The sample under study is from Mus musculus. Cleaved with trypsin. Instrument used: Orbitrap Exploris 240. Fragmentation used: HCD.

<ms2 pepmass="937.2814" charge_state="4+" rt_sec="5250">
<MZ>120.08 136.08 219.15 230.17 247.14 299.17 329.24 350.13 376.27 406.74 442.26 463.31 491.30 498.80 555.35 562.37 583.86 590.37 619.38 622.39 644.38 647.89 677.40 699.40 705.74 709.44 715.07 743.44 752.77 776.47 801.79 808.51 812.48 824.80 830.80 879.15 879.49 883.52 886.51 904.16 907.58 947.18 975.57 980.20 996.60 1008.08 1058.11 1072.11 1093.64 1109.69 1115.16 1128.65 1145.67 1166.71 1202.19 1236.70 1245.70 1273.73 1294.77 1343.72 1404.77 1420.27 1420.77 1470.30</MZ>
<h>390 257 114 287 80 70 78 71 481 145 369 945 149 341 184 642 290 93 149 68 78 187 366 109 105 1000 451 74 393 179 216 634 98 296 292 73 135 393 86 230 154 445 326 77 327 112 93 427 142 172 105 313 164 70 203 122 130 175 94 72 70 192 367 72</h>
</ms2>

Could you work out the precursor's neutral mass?
Taking the proton mass 1.00728 off the m/z and then multiplying by 4 gives 3745.096 Da.

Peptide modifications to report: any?
Yes; a TMT 6/10/11-plex tag on the N-terminus, a TMT 6/10/11-plex tag on K7 and a TMT 6/10/11-plex tag on K26.

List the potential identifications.
(tmt)-VSVEIEK(tmt)PREELFQLFSYGEVVFVSK(tmt)
Confidence: 0.99
Alternatives: n/a

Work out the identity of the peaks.
376.27 [y1 +K(tmt)]; 463.31 [y2 +S]; 562.37 [y3 +V]; 709.44 [y4 +F]; 808.51 [y5 +V]; 907.58 [y6 +V]; 1093.64 [y8 +GE]; 329.24 [b1 +(tmt)-V]; 644.38 [b4 +SVE]; 886.51 [b6 +IE]; 622.39 [b7^2 +K(tmt)]; 1008.08 [b13^2]; 1072.11 [b14^2 +Q]; 715.07 [b14^3]; 1128.65 [b15^2 +L]; 752.77 [b15^3]; 1202.19 [b16^2 +F]; 801.79 [b16^3]; 1245.70 [b17^2 +S]; 830.80 [b17^3]; 904.16 [b19^3 +YG]; 1420.27 [b20^2 +E]; 947.18 [b20^3]; 980.20 [b21^3 +V]; 1236.70 [b17-H2O^2]; 219.15 [internal VF-CO]; 247.14 [internal VF]; 350.13 [internal YGE]; 120.08 [imm(F)]; 136.08 [imm(Y)]; 230.17 [tag ion]; 1420.77 [b20^2 iso1]

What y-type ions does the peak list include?
y1, y2, y3, y4, y5, y6 and y8.

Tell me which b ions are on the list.
b1, b4, b6, b7, b13, b14, b15, b16, b17, b19, b20 and b21.

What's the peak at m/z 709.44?
m/z 709.44, ion y4, the last 4 residues (FVSK), charge 1+.